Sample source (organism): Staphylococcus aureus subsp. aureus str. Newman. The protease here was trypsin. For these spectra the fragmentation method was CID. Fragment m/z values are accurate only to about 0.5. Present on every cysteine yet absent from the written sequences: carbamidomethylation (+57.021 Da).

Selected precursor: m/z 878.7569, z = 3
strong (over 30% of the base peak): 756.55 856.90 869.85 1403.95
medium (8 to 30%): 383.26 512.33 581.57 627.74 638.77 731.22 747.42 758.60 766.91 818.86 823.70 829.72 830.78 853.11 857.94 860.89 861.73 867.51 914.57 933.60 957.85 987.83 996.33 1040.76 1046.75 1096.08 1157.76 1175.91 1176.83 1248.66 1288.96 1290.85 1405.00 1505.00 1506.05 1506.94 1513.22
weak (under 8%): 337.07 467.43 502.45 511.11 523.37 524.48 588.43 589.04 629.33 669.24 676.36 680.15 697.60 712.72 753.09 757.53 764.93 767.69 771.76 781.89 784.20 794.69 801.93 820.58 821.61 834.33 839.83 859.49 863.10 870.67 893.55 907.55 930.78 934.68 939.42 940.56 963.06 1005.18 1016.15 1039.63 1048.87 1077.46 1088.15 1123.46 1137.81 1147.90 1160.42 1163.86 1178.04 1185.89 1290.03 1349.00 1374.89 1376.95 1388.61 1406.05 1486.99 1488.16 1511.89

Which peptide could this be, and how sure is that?
MK(+8)QQNYINETQYQQAMSQLNR(+10)
Estimated probability: 99%

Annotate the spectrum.
627.74 is y5+; 638.77 is b5+; 758.60 is y6+; 829.72 is y7+; 839.83 is b13++; 914.57 is b7+; 957.85 is y8+; 1157.76 is b9+; 1248.66 is y10+; 1376.95 is y11+

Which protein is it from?
Monofunctional glycosyltransferase (mgt, A6QI56), residues 249 to 269.

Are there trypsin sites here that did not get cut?
No missed sites.

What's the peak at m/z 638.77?
The peak at m/z 638.77 belongs to b5+, i.e. the first 5 residues (MKQQN), charge 1+.

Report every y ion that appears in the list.
y5, y6, y7, y8, y10 and y11.